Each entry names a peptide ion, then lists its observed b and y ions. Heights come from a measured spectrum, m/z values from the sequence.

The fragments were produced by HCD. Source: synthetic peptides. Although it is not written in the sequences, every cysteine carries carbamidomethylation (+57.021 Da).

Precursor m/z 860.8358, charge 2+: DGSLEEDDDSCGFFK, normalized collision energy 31
1. MZ: 1348.500; y: 7700; ann: y_11
2. MZ: 1219.457; y: 10000; ann: y_10
3. MZ: 1090.415; y: 6499; ann: y_9
4. MZ: 975.388; y: 3101; ann: y_8
5. MZ: 745.334; y: 4399; ann: y_6
6. MZ: 658.302; y: 2300; ann: y_5
7. MZ: 502.214; y: 600; ann: b_5
8. MZ: 498.271; y: 3999; ann: y_4
9. MZ: 441.250; y: 1200; ann: y_3
10. MZ: 373.172; y: 1000; ann: b_4
11. MZ: 294.181; y: 3601; ann: y_2
12. MZ: 260.088; y: 9302; ann: b_3
13. MZ: 173.056; y: 2200; ann: b_2
14. MZ: 147.113; y: 2600; ann: y_1

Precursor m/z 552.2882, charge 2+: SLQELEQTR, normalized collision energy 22
1. MZ: 929.457; y: 200; ann: b_8
2. MZ: 903.453; y: 4900; ann: y_7
3. MZ: 828.410; y: 300; ann: b_7
4. MZ: 775.394; y: 6001; ann: y_6
5. MZ: 700.351; y: 500; ann: b_6
6. MZ: 646.352; y: 3701; ann: y_5
7. MZ: 571.309; y: 1200; ann: b_5
8. MZ: 533.268; y: 4800; ann: y_4
9. MZ: 508.772; y: 600; ann: y_8 2+
10. MZ: 458.225; y: 2000; ann: b_4
11. MZ: 452.230; y: 10000; ann: y_7 2+
12. MZ: 404.225; y: 1899; ann: y_3
13. MZ: 329.182; y: 2100; ann: b_3
14. MZ: 323.680; y: 300; ann: y_5 2+
15. MZ: 276.167; y: 1200; ann: y_2
16. MZ: 201.123; y: 3601; ann: b_2
17. MZ: 175.119; y: 500; ann: y_1

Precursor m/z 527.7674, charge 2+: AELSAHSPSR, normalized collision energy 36
1. MZ: 983.490; y: 300; ann: y_9
2. MZ: 854.448; y: 5000; ann: y_8
3. MZ: 741.364; y: 10000; ann: y_7
4. MZ: 696.331; y: 300; ann: b_7
5. MZ: 654.332; y: 4800; ann: y_6
6. MZ: 609.299; y: 500; ann: b_6
7. MZ: 583.295; y: 7598; ann: y_5
8. MZ: 492.249; y: 1100; ann: y_9 2+
9. MZ: 446.236; y: 7002; ann: y_4
10. MZ: 427.728; y: 3101; ann: y_8 2+
11. MZ: 401.203; y: 500; ann: b_4
12. MZ: 371.186; y: 3201; ann: y_7 2+
13. MZ: 359.204; y: 3401; ann: y_3
14. MZ: 327.670; y: 1500; ann: y_6 2+
15. MZ: 314.171; y: 1000; ann: b_3
16. MZ: 292.151; y: 3501; ann: y_5 2+
17. MZ: 262.151; y: 700; ann: y_2
18. MZ: 201.087; y: 8198; ann: b_2
19. MZ: 175.119; y: 1700; ann: y_1

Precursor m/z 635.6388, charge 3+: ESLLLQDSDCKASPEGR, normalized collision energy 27
1. MZ: 1221.516; y: 200; ann: y_11
2. MZ: 1106.490; y: 100; ann: y_10
3. MZ: 904.431; y: 300; ann: y_8
4. MZ: 888.433; y: 200; ann: y_16 2+
5. MZ: 844.917; y: 900; ann: y_15 2+
6. MZ: 788.375; y: 3401; ann: y_14 2+
7. MZ: 744.400; y: 200; ann: y_7
8. MZ: 731.833; y: 10000; ann: y_13 2+
9. MZ: 675.291; y: 6299; ann: y_12 2+
10. MZ: 616.305; y: 1000; ann: y_6
11. MZ: 611.262; y: 3101; ann: y_11 2+
12. MZ: 556.334; y: 200; ann: b_5
13. MZ: 553.748; y: 1200; ann: y_10 2+
14. MZ: 545.268; y: 1000; ann: y_5
15. MZ: 510.232; y: 200; ann: y_9 2+
16. MZ: 458.236; y: 1300; ann: y_4
17. MZ: 452.719; y: 800; ann: y_8 2+
18. MZ: 443.250; y: 600; ann: b_4
19. MZ: 372.704; y: 100; ann: y_7 2+
20. MZ: 330.166; y: 1500; ann: b_3
21. MZ: 232.140; y: 700; ann: y_2
22. MZ: 229.622; y: 100; ann: y_4 2+
23. MZ: 217.082; y: 800; ann: b_2

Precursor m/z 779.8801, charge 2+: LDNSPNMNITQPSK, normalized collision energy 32
1. MZ: 1445.669; y: 200; ann: y_13
2. MZ: 1330.642; y: 300; ann: y_12
3. MZ: 1228.563; y: 200; ann: b_11
4. MZ: 1216.599; y: 1000; ann: y_11
5. MZ: 1129.567; y: 7002; ann: y_10
6. MZ: 1032.514; y: 1100; ann: y_9
7. MZ: 999.456; y: 300; ann: b_9
8. MZ: 918.471; y: 1100; ann: y_8
9. MZ: 886.372; y: 400; ann: b_8
10. MZ: 787.431; y: 1700; ann: y_7
11. MZ: 772.329; y: 200; ann: b_7
12. MZ: 673.388; y: 900; ann: y_6
13. MZ: 641.289; y: 100; ann: b_6
14. MZ: 608.803; y: 700; ann: y_11 2+
15. MZ: 565.287; y: 3701; ann: y_10 2+
16. MZ: 560.304; y: 2500; ann: y_5
17. MZ: 459.256; y: 700; ann: y_4
18. MZ: 430.193; y: 1400; ann: b_4
19. MZ: 343.161; y: 1500; ann: b_3
20. MZ: 331.198; y: 10000; ann: y_3
21. MZ: 234.145; y: 1100; ann: y_2
22. MZ: 229.118; y: 2100; ann: b_2
23. MZ: 147.113; y: 900; ann: y_1

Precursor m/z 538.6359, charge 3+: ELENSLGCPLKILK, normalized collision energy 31
1. MZ: 1128.681; y: 500; ann: y_10
2. MZ: 1041.649; y: 900; ann: y_9
3. MZ: 928.565; y: 5801; ann: y_8
4. MZ: 871.543; y: 1400; ann: y_7
5. MZ: 742.929; y: 700; ann: y_13 2+
6. MZ: 711.513; y: 9502; ann: y_6
7. MZ: 686.387; y: 7402; ann: y_12 2+
8. MZ: 621.866; y: 8301; ann: y_11 2+
9. MZ: 614.460; y: 400; ann: y_5
10. MZ: 564.844; y: 7798; ann: y_10 2+
11. MZ: 521.328; y: 5200; ann: y_9 2+
12. MZ: 501.376; y: 900; ann: y_4
13. MZ: 464.786; y: 10000; ann: y_8 2+
14. MZ: 436.275; y: 1400; ann: y_7 2+
15. MZ: 373.281; y: 1100; ann: y_3
16. MZ: 372.177; y: 600; ann: b_3
17. MZ: 356.260; y: 2500; ann: y_6 2+
18. MZ: 260.197; y: 2300; ann: y_2
19. MZ: 243.134; y: 2000; ann: b_2
20. MZ: 187.144; y: 500; ann: y_3 2+
21. MZ: 147.113; y: 3799; ann: y_1

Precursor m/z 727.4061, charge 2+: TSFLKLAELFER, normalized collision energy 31
1. MZ: 1265.725; y: 500; ann: y_10
2. MZ: 1118.657; y: 1801; ann: y_9
3. MZ: 1005.573; y: 5801; ann: y_8
4. MZ: 1003.582; y: 200; ann: b_9
5. MZ: 890.498; y: 300; ann: b_8
6. MZ: 877.478; y: 10000; ann: y_7
7. MZ: 764.394; y: 6899; ann: y_6
8. MZ: 761.456; y: 400; ann: b_7
9. MZ: 693.357; y: 1801; ann: y_5
10. MZ: 690.419; y: 1600; ann: b_6
11. MZ: 676.882; y: 900; ann: y_11 2+
12. MZ: 633.366; y: 1801; ann: y_10 2+
13. MZ: 577.334; y: 400; ann: b_5
14. MZ: 564.314; y: 1600; ann: y_4
15. MZ: 559.832; y: 900; ann: y_9 2+
16. MZ: 503.290; y: 1801; ann: y_8 2+
17. MZ: 451.230; y: 600; ann: y_3
18. MZ: 449.239; y: 1200; ann: b_4
19. MZ: 336.155; y: 3799; ann: b_3
20. MZ: 304.162; y: 300; ann: y_2
21. MZ: 189.087; y: 700; ann: b_2
22. MZ: 175.119; y: 1000; ann: y_1

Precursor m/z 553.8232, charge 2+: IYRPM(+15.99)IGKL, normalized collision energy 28
1. MZ: 975.544; y: 833; ann: b_8
2. MZ: 847.449; y: 10000; ann: b_7
3. MZ: 790.428; y: 6665; ann: b_6
4. MZ: 677.344; y: 6250; ann: b_5
5. MZ: 674.391; y: 2084; ann: y_6
6. MZ: 497.281; y: 5000; ann: y_8 2+
7. MZ: 488.276; y: 833; ann: b_8 2+
8. MZ: 433.256; y: 6250; ann: b_3
9. MZ: 430.302; y: 1250; ann: y_4
10. MZ: 424.228; y: 833; ann: b_7 2+
11. MZ: 339.176; y: 2917; ann: b_5 2+
12. MZ: 317.218; y: 3333; ann: y_3
13. MZ: 265.658; y: 1250; ann: b_4 2+
14. MZ: 260.197; y: 3333; ann: y_2
15. MZ: 132.102; y: 417; ann: y_1